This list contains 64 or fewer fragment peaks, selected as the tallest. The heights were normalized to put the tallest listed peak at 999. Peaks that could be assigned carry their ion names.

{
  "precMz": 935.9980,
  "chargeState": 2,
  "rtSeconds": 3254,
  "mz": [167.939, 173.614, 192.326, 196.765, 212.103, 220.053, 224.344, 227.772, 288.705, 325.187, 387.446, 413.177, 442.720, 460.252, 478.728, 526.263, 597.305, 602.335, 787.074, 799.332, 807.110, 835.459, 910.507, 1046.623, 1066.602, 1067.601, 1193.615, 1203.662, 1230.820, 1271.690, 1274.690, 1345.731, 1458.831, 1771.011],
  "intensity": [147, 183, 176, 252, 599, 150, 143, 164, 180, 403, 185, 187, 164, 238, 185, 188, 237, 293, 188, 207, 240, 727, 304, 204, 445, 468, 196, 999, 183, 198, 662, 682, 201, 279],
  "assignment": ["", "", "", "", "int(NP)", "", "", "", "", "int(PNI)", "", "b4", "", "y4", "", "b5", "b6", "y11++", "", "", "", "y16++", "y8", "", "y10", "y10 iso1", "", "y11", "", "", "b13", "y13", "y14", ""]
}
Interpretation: SNPNIAAHGVTVLHGLDR
Confidence: 99%
Runners-up: none found
Modifications: none | Elemental formula: C80H131N27O25 | Theoretical neutral mass: 1869.9809 Da | Mass error: +0.3 ppm | Share of listed intensity explained: 65% | Bonds covered: 9 of 17 | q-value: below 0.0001 | From protein: Hemoglobin beta embryonic-2 (LOC127373149, A0A1L6V011) | Position in protein: 57-74 | Precursor neutral mass: 1869.981 Da | Order taken from the database: S1-N2, P3-N4, G9-V10, T11-L13, G15-R18

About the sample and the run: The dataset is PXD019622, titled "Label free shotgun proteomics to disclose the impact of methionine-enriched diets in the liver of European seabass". The biological material was derived from Dicentrarchus labrax. The sample: material: liver; time: 85 days of feeding. Protein digestion was performed with trypsin. Instrument = Q Exactive.